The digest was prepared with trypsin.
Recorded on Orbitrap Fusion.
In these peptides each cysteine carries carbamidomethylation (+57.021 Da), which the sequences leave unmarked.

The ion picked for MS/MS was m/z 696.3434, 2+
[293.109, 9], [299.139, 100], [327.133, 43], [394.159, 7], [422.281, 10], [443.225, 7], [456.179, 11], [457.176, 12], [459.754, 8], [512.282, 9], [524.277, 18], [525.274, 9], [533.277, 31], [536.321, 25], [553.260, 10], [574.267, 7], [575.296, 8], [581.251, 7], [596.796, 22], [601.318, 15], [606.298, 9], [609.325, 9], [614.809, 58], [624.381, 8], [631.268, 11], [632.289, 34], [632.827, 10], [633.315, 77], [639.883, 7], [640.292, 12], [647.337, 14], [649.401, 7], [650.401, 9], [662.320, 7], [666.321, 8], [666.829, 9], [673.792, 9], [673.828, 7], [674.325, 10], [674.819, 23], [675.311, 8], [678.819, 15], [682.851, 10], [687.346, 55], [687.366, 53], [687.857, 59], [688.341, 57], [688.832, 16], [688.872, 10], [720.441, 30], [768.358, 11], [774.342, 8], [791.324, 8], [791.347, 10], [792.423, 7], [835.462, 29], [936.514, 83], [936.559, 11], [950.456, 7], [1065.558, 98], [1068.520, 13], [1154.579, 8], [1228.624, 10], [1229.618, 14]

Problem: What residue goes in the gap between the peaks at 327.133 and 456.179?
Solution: gap=129.046; residue=glutamate (E); residue mass=129.043

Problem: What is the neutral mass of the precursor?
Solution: Taking the proton mass 1.00728 off the m/z and then multiplying by 2 gives 1390.672 Da.

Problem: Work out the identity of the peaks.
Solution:
- 422.281: y_3 +FKK
- 536.321: y_4 +N
- 649.401: y_5 +I
- 720.441: y_6 +A
- 835.462: y_7 +D
- 936.514: y_8 +T
- 1065.558: y_9 +E
- 533.277: y_9^2
- 1228.624: y_10 +Y
- 614.809: y_10^2
- 327.133: b_2 +YY
- 456.179: b_3 +E
- 459.754: y_8-H2O^2
- 524.277: y_9-H2O^2
- 606.298: y_10-NH3^2
- 299.139: a_2
- 687.346: prec-H2O^2
- 394.159: int. YET
- 1229.618: y_10 M+1

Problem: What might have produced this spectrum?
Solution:
1. YYETDAINFKK, probability 99%

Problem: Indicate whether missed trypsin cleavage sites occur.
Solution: The chain stayed uncut after K10, which makes 1.